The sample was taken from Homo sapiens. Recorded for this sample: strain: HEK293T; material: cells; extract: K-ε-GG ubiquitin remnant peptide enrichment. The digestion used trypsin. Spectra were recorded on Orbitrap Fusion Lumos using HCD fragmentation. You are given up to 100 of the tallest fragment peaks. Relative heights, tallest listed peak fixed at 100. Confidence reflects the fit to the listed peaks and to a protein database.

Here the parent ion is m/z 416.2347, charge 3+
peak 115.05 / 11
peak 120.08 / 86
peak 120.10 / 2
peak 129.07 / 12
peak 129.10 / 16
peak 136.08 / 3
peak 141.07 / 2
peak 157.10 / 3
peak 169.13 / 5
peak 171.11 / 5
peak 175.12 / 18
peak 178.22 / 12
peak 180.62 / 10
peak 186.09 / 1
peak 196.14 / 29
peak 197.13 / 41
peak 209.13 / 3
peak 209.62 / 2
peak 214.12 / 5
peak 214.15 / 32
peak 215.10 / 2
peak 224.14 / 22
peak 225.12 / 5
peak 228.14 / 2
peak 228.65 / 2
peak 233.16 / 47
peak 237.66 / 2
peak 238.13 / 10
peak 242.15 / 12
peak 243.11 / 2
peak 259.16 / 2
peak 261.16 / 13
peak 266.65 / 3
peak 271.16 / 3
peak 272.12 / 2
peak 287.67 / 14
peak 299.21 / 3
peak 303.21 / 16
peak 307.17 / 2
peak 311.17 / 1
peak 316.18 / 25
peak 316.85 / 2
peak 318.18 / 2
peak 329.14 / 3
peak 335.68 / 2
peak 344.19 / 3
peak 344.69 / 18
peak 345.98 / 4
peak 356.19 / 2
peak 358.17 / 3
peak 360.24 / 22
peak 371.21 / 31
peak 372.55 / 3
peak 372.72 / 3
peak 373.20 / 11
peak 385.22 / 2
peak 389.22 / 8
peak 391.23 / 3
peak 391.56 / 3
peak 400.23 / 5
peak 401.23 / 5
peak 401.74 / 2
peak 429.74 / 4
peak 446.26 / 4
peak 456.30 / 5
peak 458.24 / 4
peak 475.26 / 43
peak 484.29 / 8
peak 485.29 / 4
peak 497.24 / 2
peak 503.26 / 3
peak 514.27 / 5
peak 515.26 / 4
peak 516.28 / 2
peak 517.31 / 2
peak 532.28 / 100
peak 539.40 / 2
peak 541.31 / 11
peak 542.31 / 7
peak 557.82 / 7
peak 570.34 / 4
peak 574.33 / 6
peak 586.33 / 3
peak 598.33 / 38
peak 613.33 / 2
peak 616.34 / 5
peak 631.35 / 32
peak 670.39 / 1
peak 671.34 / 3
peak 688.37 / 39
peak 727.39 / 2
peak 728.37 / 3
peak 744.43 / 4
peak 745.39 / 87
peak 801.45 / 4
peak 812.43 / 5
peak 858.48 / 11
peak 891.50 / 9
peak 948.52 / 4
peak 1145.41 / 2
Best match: QIFLGGVDK(gg)R (high, 99%)
Mods: a diglycine remnant of ubiquitin on K9
Formula: C55H91N17O16
Matched intensity: 69%
Bonds covered: 8 of 9
Source protein: ADP/ATP translocase 2 (SLC25A5, P05141)
Taxon: Homo sapiens
Precursor neutral mass: 1245.682 Da
Interpreted peaks:
mz,ion
175.12,y1
209.13,y2^2+
532.28,y3
266.65,y3^2+
631.35,y4
316.18,y4^2+
688.37,y5
344.69,y5^2+
745.39,y6
373.20,y6^2+
858.48,y7
429.74,y7^2+
242.15,b2
389.22,b3
616.34,b6
400.23,y2-NH3
514.27,y3-H2O
515.26,y3-NH3
307.17,y4-H2O^2+
671.34,y5-NH3
335.68,y5-H2O^2+
727.39,y6-H2O
728.37,y6-NH3
224.14,b2-H2O
225.12,b2-NH3
371.21,b3-H2O
484.29,b4-H2O
541.31,b5-H2O
598.33,b6-H2O
812.43,b8-H2O
214.15,a2
115.05,GG internal
129.10,GV-CO internal
157.10,GV internal
171.11,LG internal
214.12,GGV internal
215.10,VD internal
228.14,LGG internal
233.16,IF-CO internal
261.16,IF internal
272.12,GVD internal
318.18,FLG internal
329.14,GGVD internal
358.17,DK(gg) internal
120.08,Imm-F